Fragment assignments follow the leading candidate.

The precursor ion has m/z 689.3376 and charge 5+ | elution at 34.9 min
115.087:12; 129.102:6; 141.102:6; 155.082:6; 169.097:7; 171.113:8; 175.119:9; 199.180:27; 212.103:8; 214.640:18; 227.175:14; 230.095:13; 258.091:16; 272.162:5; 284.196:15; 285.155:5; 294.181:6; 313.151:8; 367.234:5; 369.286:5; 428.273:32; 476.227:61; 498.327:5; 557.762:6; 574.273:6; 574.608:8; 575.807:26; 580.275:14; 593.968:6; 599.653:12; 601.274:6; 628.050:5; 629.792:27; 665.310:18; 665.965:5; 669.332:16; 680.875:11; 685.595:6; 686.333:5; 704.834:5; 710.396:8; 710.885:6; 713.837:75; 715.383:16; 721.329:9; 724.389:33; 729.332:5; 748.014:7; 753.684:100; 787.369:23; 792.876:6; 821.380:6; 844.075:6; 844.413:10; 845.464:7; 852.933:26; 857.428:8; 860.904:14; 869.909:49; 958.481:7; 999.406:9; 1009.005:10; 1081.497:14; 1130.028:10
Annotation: 175.119 -> y1, 428.273 -> y3, 214.640 -> y3^2, 557.762 -> y11^2, 629.792 -> y13^2, 665.310 -> y14^2, 713.837 -> y15^2, 476.227 -> y15^3, 792.876 -> y17^2, 821.380 -> y18^2, 869.909 -> y19^2, 580.275 -> y19^3, 665.965 -> y21^3, 285.155 -> b5^2, 729.332 -> b6, 857.428 -> b7, 575.807 -> b10^2, 680.875 -> b12^2, 724.389 -> b13^2, 852.933 -> b15^2, 958.481 -> b18^2, 1009.005 -> b19^2, 844.075 -> b26^3, 704.834 -> y15-H2O^2, 860.904 -> y19-H2O^2, 715.383 -> b13-H2O^2, 844.413 -> b15-NH3^2, 141.102 -> internal PA-CO, 155.082 -> internal PG, 169.097 -> internal PA, 212.103 -> internal PGG, 230.095 -> internal PC(cam)-CO, 258.091 -> internal PC(cam), 294.181 -> internal PPV, 313.151 -> internal PGGT
Potential peptides:
1) DRLPSC(cam)KPPVPLSPC(cam)PGGTPAGSSGGSPGEDPRR - confident
Formula: C143H232N46O49S2 | Error: -0.0 ppm | Cleavages seen: 17 of 33 | Residues the ladder does not order: D1-S5, P8-V10, P11-L12, P14-C15, G22-S23, S24-G26, S27-D31, P32-R33

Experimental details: Sample species: Homo sapiens. Digestion protease: trypsin. Frag. method: HCD.